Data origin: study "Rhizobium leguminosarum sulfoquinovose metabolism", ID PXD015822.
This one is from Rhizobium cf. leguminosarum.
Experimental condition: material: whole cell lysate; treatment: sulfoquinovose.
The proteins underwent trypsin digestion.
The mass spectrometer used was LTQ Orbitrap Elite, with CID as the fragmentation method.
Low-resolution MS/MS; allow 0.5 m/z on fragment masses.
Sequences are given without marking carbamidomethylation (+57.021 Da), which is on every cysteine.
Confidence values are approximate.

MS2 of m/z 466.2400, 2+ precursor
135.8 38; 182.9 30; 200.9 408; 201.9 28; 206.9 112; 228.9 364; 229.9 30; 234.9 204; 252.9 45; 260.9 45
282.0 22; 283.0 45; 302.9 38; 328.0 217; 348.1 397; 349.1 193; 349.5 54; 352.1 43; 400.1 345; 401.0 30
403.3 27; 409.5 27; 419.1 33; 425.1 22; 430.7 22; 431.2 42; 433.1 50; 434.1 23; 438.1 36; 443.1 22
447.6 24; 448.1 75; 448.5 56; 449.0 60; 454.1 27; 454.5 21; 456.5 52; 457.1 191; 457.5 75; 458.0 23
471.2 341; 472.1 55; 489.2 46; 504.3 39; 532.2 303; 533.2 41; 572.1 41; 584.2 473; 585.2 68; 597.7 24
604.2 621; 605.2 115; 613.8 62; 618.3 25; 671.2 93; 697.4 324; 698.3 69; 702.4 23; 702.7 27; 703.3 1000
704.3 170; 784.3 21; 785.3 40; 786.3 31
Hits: {"DLVDEVNK": "very strong"}
Molecular formula: C39H66N10O16; Calculated monoisotopic mass: 930.4658 Da; Mass error: -0.4 ppm; Explained intensity: 44%; Backbone bonds with an ion: 6 of 7; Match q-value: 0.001; Precursor neutral mass: 930.465 Da
Peaks accounted for: 200.9: a2+; 228.9: b2+; 328.0: b3+; 425.1: b4-H2O+; 443.1: b4+; 457.1: parent-H2O++; 489.2: y4+; 572.1: b5+; 604.2: y5+; 605.2: y5+ isotope; 671.2: b6+; 703.3: y6+; 704.3: y6+ isotope; 785.3: b7+